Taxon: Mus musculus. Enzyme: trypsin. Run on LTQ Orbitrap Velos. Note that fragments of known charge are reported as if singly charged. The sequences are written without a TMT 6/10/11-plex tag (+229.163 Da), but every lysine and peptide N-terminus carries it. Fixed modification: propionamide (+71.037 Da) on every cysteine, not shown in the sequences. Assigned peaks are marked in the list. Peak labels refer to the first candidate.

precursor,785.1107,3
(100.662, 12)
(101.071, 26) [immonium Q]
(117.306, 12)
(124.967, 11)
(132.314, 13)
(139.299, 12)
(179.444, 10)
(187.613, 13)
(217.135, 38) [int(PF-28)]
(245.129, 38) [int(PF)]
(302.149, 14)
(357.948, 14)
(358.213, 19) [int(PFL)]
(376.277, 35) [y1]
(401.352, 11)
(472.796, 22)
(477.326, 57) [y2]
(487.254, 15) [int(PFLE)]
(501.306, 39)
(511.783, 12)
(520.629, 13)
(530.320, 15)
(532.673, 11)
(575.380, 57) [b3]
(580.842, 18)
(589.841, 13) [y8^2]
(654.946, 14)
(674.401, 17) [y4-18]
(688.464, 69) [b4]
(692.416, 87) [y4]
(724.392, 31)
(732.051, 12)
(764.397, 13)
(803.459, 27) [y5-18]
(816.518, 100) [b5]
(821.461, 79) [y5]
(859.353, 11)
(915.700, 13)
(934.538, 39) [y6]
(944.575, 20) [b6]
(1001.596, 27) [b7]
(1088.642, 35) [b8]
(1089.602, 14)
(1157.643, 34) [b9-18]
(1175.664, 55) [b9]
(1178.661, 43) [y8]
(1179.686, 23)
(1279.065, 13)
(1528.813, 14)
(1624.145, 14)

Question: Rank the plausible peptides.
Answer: VVFLQQGSSPFLESQTK
Confidence: confident

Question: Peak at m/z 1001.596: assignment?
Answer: The ion b7 accounts for m/z 1001.596: the first 7 residues (VVFLQQG), charge 1+.

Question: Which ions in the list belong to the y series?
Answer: y1, y2, y4, y5, y6 and y8.